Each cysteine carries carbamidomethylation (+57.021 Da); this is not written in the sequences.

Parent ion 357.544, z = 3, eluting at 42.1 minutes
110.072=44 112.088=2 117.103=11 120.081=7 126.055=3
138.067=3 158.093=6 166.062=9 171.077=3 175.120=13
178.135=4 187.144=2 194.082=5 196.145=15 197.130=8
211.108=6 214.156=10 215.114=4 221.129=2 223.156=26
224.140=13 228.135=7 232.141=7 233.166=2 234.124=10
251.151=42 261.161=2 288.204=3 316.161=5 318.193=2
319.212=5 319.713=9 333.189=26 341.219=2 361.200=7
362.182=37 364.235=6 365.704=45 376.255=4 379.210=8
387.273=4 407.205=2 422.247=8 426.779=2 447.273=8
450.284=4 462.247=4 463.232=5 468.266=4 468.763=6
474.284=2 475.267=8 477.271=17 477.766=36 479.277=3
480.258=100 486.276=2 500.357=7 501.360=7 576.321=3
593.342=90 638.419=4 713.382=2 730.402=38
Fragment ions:
175.120,y1
232.141,y2
333.189,y3
480.258,y4
593.342,y5
730.402,y6
365.704,y6 2+
422.247,y7 2+
486.276,y8 2+
228.135,b2
341.219,b3
158.093,y1-NH3
215.114,y2-NH3
316.161,y3-NH3
462.247,y4-H2O
463.232,y4-NH3
576.321,y5-NH3
713.382,y6-NH3
477.271,y8-H2O 2+
477.766,y8-NH3 2+
211.108,b2-NH3
223.156,int LH-CO
233.166,int IF-CO
251.151,int LH
261.161,int IF
364.235,int LHI
379.210,int QLH
110.072,H immonium
112.088,R-NH3 immonium
120.081,F immonium
Likeliest peptide: VQLHIFTGR
Assignment confidence: almost certain, 99%
Elemental formula: C49H79N15O12
Share of listed intensity explained: 72%
Backbone bonds with an ion: 8 of 8
Protein match: Zinc finger C3H1 domain-containing protein (ZFC3H1, O60293)
Residues: 1485-1493
Taxon: Homo sapiens
Stretches of unproven order: none

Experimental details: Sample: Homo sapiens. Proteins were cut into peptides with trypsin. Method used for fragmentation: HCD.